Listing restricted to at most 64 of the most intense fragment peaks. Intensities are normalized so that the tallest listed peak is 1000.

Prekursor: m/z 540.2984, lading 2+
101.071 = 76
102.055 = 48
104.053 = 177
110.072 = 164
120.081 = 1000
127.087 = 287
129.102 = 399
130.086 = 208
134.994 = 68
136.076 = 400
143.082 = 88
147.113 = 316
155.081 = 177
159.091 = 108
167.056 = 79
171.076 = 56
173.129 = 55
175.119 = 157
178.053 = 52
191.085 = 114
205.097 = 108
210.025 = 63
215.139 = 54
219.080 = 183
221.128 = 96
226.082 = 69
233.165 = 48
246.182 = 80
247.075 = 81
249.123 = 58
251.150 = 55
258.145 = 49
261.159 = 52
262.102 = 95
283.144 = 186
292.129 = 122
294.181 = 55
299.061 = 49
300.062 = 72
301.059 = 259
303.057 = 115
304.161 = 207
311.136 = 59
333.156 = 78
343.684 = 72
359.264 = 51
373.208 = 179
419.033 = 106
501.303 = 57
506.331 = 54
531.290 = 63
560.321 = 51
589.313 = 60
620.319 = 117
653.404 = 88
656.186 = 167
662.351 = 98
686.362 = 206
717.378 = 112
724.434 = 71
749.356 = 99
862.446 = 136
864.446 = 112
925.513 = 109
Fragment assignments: 120.08 (immonium F), 129.10 (y(1)-H2O+), 147.11 (y(1)+), 127.09 (a(2)+), 130.09 (y(1)-NH3+), 155.08 (b(2)+), 925.51 (y(8)+), 653.40 (y(5)+), 246.18 (y(2)+), 333.16 (internal-NAF), 724.43 (y(6)+), 531.29 (parent-H2O++), 506.33 (y(4)+), 359.26 (y(3)+)
Likeliest peptide: GPSNAFFLVK
Confidence in the match: 99%
Mods: none | Mass error: +1.0 ppm | Bonds covered: 7 of 9 | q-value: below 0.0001 | Organism: Homo sapiens | Observed mass: 1078.582 Da
Likely also present: FYQGFLFSEKPEK (3+, m/z 540.61): 311.14 (b(2)+), 373.21 (y(3)+), 501.30 (y(4)+), 717.38 (y(6)+), 864.45 (y(7)+)

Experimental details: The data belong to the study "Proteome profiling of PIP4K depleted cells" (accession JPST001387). Organism(s): Homo sapiens. The digestion used trypsin. Tandem mass spectra were obtained on Q Exactive.